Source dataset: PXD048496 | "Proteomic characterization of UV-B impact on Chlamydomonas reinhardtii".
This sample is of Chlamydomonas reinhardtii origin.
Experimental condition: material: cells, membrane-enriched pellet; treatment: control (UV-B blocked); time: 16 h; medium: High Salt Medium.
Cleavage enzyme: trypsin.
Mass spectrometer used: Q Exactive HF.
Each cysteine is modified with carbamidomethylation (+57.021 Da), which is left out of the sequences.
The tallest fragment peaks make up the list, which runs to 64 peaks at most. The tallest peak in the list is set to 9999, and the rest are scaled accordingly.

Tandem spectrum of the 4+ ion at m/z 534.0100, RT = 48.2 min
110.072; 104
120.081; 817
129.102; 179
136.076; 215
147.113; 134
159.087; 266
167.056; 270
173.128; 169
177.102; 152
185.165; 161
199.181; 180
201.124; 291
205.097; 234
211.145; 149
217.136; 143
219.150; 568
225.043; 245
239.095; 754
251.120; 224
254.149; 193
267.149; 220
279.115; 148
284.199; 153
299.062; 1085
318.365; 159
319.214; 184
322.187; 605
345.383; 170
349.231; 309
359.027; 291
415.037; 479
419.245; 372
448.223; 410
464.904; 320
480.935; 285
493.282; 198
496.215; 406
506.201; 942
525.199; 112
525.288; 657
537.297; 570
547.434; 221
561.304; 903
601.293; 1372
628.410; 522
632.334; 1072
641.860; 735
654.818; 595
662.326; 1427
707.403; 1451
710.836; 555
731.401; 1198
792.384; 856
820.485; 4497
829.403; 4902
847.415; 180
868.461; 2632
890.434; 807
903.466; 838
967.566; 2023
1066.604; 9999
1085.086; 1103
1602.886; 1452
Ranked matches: {"ASLMFFQDSTHHVAESIGR": "90%"}
Formula: C93H141N27O29S
Calculated mass: 2132.0109 Da
Error: -0.0 ppm
Share of listed intensity explained: 16%
Bonds covered: 6 of 18
Protein's organism: Chlamydomonas reinhardtii
Residues whose order the peaks leave open: A1-F5, F6-Q7, D8-H11, E15-R19
Fragment ions: imm. H = 110.072, imm. F = 120.081, b3-H2O = 254.149, y5 = 561.304, y6 = 632.334, y12^2 = 654.818, y7 = 731.401, y14^2 = 792.384, y8 = 868.461